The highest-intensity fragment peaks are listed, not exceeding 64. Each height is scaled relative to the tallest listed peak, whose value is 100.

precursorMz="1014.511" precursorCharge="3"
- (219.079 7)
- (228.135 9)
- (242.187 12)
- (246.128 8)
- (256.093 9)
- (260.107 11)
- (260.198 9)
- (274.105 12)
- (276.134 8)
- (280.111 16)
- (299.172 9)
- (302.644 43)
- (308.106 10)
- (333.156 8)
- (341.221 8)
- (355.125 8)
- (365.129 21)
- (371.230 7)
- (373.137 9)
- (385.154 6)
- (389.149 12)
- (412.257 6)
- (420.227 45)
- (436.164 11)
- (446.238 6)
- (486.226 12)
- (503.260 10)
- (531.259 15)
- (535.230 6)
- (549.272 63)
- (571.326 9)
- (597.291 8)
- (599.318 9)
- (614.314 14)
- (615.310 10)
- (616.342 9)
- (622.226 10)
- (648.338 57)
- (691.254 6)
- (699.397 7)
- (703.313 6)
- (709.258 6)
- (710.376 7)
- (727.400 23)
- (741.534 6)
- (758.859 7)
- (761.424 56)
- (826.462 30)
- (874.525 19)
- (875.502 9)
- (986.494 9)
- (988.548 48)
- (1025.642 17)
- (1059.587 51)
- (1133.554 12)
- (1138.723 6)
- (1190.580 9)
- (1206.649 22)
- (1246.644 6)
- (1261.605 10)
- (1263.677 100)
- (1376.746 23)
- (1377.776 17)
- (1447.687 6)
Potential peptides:
  LKEENIVC[Carbamidomethyl]FGAGESMIGFANLLVEC[Carbamidomethyl]LK (prob. 99%)
PTMs: carbamidomethylation on C8 and carbamidomethylation on C25
Monoisotopic mass: 3040.5072 Da
Intensity explained: 78%
Cleavages seen: 20 of 26
Protein match: Malic enzyme (EmuJ_001145700, A0A068YNF1)
Residues: 356-382
Stretches of unproven order: L1-K2, E4-N5, G12-E13, S14-M15, N20-L21, L26-K27
Marked peaks:
- (219.079 7) = SM internal
- (228.135 9) = NI internal
- (242.187 12) = b2
- (246.128 8) = unassigned
- (256.093 9) = GES-H2O internal
- (260.107 11) = VC[Carbamidomethyl] internal
- (260.198 9) = y2
- (274.105 12) = GES internal
- (276.134 8) = FGA internal
- (280.111 16) = C[Carbamidomethyl]F-CO internal
- (299.172 9) = ANL internal
- (302.644 43) = unassigned
- (308.106 10) = C[Carbamidomethyl]F internal
- (333.156 8) = FAN internal
- (341.221 8) = NLL internal
- (355.125 8) = EEN-H2O internal
- (365.129 21) = C[Carbamidomethyl]FG internal
- (371.230 7) = b3
- (373.137 9) = EEN internal
- (385.154 6) = unassigned
- (389.149 12) = VEC[Carbamidomethyl] internal
- (412.257 6) = ANLL internal
- (420.227 45) = y3
- (436.164 11) = C[Carbamidomethyl]FGA internal
- (446.238 6) = FANL internal
- (486.226 12) = unassigned
- (503.260 10) = unassigned
- (531.259 15) = y4-H2O
- (535.230 6) = unassigned
- (549.272 63) = y4
- (571.326 9) = unassigned
- (597.291 8) = b5-NH3
- (599.318 9) = unassigned
- (614.314 14) = b5
- (615.310 10) = unassigned
- (616.342 9) = unassigned
- (622.226 10) = unassigned
- (648.338 57) = y5
- (691.254 6) = unassigned
- (699.397 7) = unassigned
- (703.313 6) = unassigned
- (709.258 6) = unassigned
- (710.376 7) = b6-NH3
- (727.400 23) = b6
- (741.534 6) = unassigned
- (758.859 7) = b14-H2O(2+)
- (761.424 56) = y6
- (826.462 30) = b7
- (874.525 19) = unassigned
- (875.502 9) = unassigned
- (986.494 9) = b8
- (988.548 48) = y8
- (1025.642 17) = unassigned
- (1059.587 51) = y9
- (1133.554 12) = b9
- (1138.723 6) = unassigned
- (1190.580 9) = b10
- (1206.649 22) = y10
- (1246.644 6) = y11-NH3
- (1261.605 10) = b11
- (1263.677 100) = y11
- (1376.746 23) = y12
- (1377.776 17) = unassigned
- (1447.687 6) = b13

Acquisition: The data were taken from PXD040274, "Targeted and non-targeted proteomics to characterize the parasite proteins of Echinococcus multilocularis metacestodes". The biological source of the sample is Echinococcus multilocularis. The sample: material: metacestode vesicle tissue; method: nanoLC C18, Q Exactive, data-dependent label-free. Cleaved with trypsin. Dissociation method: HCD.